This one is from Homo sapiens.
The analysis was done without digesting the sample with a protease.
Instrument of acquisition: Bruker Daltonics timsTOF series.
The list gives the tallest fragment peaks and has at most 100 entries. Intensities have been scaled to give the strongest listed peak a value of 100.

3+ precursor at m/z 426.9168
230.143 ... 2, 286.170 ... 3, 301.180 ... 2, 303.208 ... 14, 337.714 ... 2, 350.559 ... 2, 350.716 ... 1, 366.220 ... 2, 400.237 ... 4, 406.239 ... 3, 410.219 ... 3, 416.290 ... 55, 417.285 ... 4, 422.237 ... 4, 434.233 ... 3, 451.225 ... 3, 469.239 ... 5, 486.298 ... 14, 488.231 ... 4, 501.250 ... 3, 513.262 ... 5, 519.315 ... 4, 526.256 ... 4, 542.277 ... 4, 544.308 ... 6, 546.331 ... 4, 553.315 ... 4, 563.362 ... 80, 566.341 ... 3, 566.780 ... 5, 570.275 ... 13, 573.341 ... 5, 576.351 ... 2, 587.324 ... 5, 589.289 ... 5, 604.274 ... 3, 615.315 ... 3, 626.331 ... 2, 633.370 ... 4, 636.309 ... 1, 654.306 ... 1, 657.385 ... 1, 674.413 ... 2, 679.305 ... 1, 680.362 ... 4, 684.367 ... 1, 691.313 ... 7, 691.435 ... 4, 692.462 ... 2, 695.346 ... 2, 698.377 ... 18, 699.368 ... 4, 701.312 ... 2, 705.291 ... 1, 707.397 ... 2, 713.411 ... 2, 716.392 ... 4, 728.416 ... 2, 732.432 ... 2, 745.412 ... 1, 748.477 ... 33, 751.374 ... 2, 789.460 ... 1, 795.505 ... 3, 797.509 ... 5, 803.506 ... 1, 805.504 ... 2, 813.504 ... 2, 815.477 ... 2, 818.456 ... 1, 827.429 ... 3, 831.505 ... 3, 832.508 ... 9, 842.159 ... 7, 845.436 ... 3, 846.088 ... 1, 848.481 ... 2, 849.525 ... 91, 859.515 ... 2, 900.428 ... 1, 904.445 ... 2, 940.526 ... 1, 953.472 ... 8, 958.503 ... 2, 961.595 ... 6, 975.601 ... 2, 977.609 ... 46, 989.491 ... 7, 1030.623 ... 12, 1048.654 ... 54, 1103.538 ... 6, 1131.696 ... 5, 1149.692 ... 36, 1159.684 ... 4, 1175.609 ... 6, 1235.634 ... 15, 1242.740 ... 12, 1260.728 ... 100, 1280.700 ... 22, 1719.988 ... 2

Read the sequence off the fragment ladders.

The precursor at m/z 426.9168, charge 3+, has a neutral mass of 1277.729 Da.

The y ladder begins at 19.018 (water plus a proton) and is read from the C-terminus:
y2 303.208: +284.190 = a gap (could be K + R, in either order)
y3 416.290: +113.082 = L/I
y4 563.362: +147.072 = F
y6 748.477: +185.115 = a gap (could be G + K, in either order)
y7 849.525: +101.048 = T
y8 977.609: +128.084 = K
y9 1048.654: +71.045 = A
y10 1149.692: +101.038 = T
Last y -> MH+ (whole peptide): 129.04 = E

Reading, N- to C-terminus: ETAKT[185.115]FL[284.190] (unresolved stretches are given as masses). Any L could be I.

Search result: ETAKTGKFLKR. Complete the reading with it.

GK accounts for the 185.115 gap (calc. 185.116).
KR accounts for the 284.190 gap (calc. 284.196).
Total: 1277.746 Da calculated, 1277.729 Da from the precursor.

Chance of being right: 99%
Assignments: 230.143 [int KT], 301.180 [int TAK], 303.208 [y2], 337.714 [y5-NH3++], 366.220 [y6-NH3++], 416.290 [y3], 434.233 [int TGKF], 513.262 [b5-H2O], 544.308 [b10-NH3++], 546.331 [y4-NH3], 563.362 [y4], 566.341 [y10-H2O++], 570.275 [b6-H2O], 674.413 [y5-NH3], 691.435 [y5], 698.377 [b7-H2O], 699.368 [b7-NH3], 716.392 [b7], 748.477 [y6], 831.505 [y7-H2O], 832.508 [y7-NH3], 845.436 [b8-H2O], 849.525 [y7], 958.503 [b9-H2O], 977.609 [y8], 1030.623 [y9-H2O], 1048.654 [y9], 1131.696 [y10-H2O], 1149.692 [y10]